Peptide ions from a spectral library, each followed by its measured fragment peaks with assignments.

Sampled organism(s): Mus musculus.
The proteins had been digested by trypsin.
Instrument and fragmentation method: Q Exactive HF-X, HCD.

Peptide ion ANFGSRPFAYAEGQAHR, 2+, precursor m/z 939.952
158.093;5 [a2]
175.119;57 [y1]
186.088;10 [b2]
217.837;18
218.150;8
295.153;7 [y2-NH3]
312.178;6 [y2]
383.214;5 [y3]
409.551;6
431.205;4
568.202;5
568.296;33 [y5]
605.320;7
633.307;23 [b6]
638.828;5
657.798;14
715.287;4
768.383;11 [y7]
788.367;5
801.700;4
809.392;4
815.045;5
826.388;5
827.405;6
838.899;9 [y15-NH3^2]
839.390;6
847.412;7 [y15^2]
852.899;6 [b16^2]
861.912;8
896.421;8
901.426;8
904.432;5 [y16^2]
909.423;5
909.937;28
917.431;6
918.946;6
922.465;17
922.945;13
923.435;14
930.958;23 [p-H2O^2]
931.444;100 [y8]
936.229;4
969.449;6
1002.473;7 [y9]
1029.517;32
1072.525;5
1138.009;7
1175.568;5
1199.615;6
1229.551;4 [y11-NH3]
1246.593;48 [y11]
1283.619;5 [a12]
1311.601;21 [b12]
1369.630;5
1370.601;5
1539.715;5
1540.727;6
1567.715;9 [b15]
1568.722;10 [b15 isotope]
1676.779;8 [y15-NH3]
1704.782;30 [b16]
1705.759;24
1706.793;12
1723.772;6
Conf.: 0.99

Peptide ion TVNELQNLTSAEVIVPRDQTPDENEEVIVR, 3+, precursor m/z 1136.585
244.093;27 [int. NE]
284.234;6
306.461;6
315.164;13 [b3]
357.174;20 [int. NEL]
409.683;9
444.208;26 [b4]
529.297;7 [a5]
557.289;14 [b5]
577.388;7
667.341;8 [b6-H2O]
685.357;8 [b6]
894.460;9 [b8-H2O]
895.446;12 [b8-NH3]
898.945;83 [y15^2]
912.467;11 [b8]
921.754;8
948.477;40 [y16^2]
949.464;26
987.512;16 [y8]
996.486;8 [b9-NH3]
1005.011;23 [y17^2]
1006.029;13
1054.536;27 [b19^2]
1119.064;14 [y19^2]
1119.559;23 [y19^2 isotope]
1154.575;24 [y20^2]
1198.111;53 [y21^2]
1248.641;100 [y22^2]
1305.184;35 [y23^2]
1306.156;23
1354.185;11
1362.203;67 [y24^2]
1381.679;10 [b13-H2O]
1417.701;24 [y25-NH3^2]
1418.193;49 [y25-NH3^2 isotope]
1426.276;55
1426.722;78
1427.165;50
1428.691;10 [y12]
1482.747;33 [y26^2]
1547.262;9 [y27^2]
1548.265;11
1596.297;10
1604.800;18
Conf.: 0.99

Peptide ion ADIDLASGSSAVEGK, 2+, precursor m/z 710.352
98.060;7
101.071;13
115.087;20
126.055;6
129.103;23 [y1-H2O]
147.113;6 [y1]
175.118;6
187.071;12 [b2]
190.053;27
198.123;15
201.123;11
204.134;9 [y2]
216.718;17
216.744;10
226.118;83
229.117;25
242.186;15
243.145;15
246.155;5
257.124;8
300.155;16 [b3]
302.798;6
303.137;7
315.165;7 [y3-H2O]
323.172;9
333.177;15 [y3]
337.150;15
344.144;12 [int. DID]
354.177;57
371.192;7
409.164;5
415.183;39 [b4]
432.246;11 [y4]
435.743;11
451.228;11
484.269;52
486.222;12
500.273;9 [a5]
528.272;8 [b5]
532.796;51
552.275;7
587.821;6
588.321;10
599.301;5 [b6]
604.312;8
639.315;10
656.346;42
670.315;6
677.345;6 [y7]
734.362;19 [y8]
767.365;13
773.417;8
821.396;45 [y9]
870.476;36
892.440;52 [y10]
893.429;15
967.532;42
1005.512;8 [y11]
1064.587;100
1120.549;19 [y12]
1175.618;6
1176.600;7
1193.619;8
1422.697;7
Conf.: 0.99

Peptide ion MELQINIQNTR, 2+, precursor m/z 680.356
101.071;18 [Imm-Q]
102.055;11 [Imm-E]
104.053;11 [Imm-M]
110.072;28
120.081;41
129.102;89
130.065;9
130.087;27
131.118;13
132.081;10
136.076;30
141.102;9
143.118;12
147.113;43
157.097;10
159.091;22
159.113;17
171.113;12
173.129;12
175.119;21 [y1]
185.092;16
186.033;100
187.087;13
188.074;9
197.128;12
200.140;9
216.098;8
225.123;12
233.095;34 [a2]
234.146;15
242.150;42
244.166;8
246.123;38
261.091;74 [b2]
274.120;21
276.166;8 [y2]
295.141;12
302.812;14
331.195;11
353.182;9
372.110;20
374.174;20 [b3]
389.146;11
390.210;14 [y3]
391.202;11
470.332;12
502.231;18 [b4]
518.272;23 [y4]
576.331;10
631.348;21 [y5]
670.862;10
736.413;16
745.395;79 [y6]
858.481;69 [y7]
935.516;9
969.508;9 [y8-NH3]
970.509;22 [b8]
971.030;9
986.537;35 [y8]
988.573;32
1047.563;9
1085.534;25
1099.626;20 [y9]
1100.611;11
Conf.: 0.99